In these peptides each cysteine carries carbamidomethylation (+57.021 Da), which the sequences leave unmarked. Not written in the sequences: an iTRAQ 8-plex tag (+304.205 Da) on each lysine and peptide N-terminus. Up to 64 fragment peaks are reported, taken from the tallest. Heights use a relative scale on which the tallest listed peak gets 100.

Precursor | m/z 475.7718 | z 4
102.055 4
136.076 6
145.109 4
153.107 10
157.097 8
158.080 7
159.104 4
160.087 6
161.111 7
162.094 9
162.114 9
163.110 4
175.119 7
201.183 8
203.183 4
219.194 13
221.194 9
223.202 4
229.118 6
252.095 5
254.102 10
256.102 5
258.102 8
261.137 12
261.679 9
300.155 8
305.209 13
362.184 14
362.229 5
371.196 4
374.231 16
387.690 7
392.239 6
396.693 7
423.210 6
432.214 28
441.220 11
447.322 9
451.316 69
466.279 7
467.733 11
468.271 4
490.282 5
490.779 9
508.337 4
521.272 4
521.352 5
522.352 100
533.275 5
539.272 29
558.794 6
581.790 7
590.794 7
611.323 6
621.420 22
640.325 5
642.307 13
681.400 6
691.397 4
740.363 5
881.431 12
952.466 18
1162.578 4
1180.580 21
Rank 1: SM(ox)PSSAALDVVAK (likely, 80%); or SM(ox)PTSGAVDLVAK (long shot, 20%)
The evidence is split between these peptides.
Interpreted peaks for the leading candidate:
102.055 4 ?
136.076 6 ?
145.109 4 ?
153.107 10 ?
157.097 8 ?
158.080 7 ?
159.104 4 ?
160.087 6 ?
161.111 7 ?
162.094 9 ?
162.114 9 ?
163.110 4 ?
175.119 7 ?
201.183 8 ?
203.183 4 ?
219.194 13 ?
221.194 9 ?
223.202 4 ?
229.118 6 internal LD
252.095 5 ?
254.102 10 ?
256.102 5 ?
258.102 8 ?
261.137 12 ?
261.679 9 y2^2
300.155 8 internal ALD
305.209 13 intact tag
362.184 14 ?
362.229 5 ?
371.196 4 ?
374.231 16 ?
387.690 7 ?
392.239 6 b1
396.693 7 ?
423.210 6 ?
432.214 28 ?
441.220 11 ?
447.322 9 ?
451.316 69 y1
466.279 7 ?
467.733 11 ?
468.271 4 ?
490.282 5 ?
490.779 9 ?
508.337 4 ?
521.272 4 b2-H2O
521.352 5 ?
522.352 100 y2
533.275 5 ?
539.272 29 b2
558.794 6 ?
581.790 7 ?
590.794 7 ?
611.323 6 ?
621.420 22 y3
640.325 5 ?
642.307 13 ?
681.400 6 y11^2
691.397 4 ?
740.363 5 ?
881.431 12 b6
952.466 18 b7
1162.578 4 b9-H2O
1180.580 21 b9

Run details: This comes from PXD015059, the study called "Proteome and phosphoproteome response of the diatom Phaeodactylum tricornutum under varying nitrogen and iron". Sample: Phaeodactylum tricornutum. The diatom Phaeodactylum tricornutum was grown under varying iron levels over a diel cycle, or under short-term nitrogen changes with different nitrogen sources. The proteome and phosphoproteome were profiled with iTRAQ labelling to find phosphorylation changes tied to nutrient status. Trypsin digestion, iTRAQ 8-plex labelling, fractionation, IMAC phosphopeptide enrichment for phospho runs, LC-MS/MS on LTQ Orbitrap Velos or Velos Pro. Sample conditions: material: cells. The proteins underwent trypsin digestion. Measurements were performed with LTQ Orbitrap Velos as the instrument.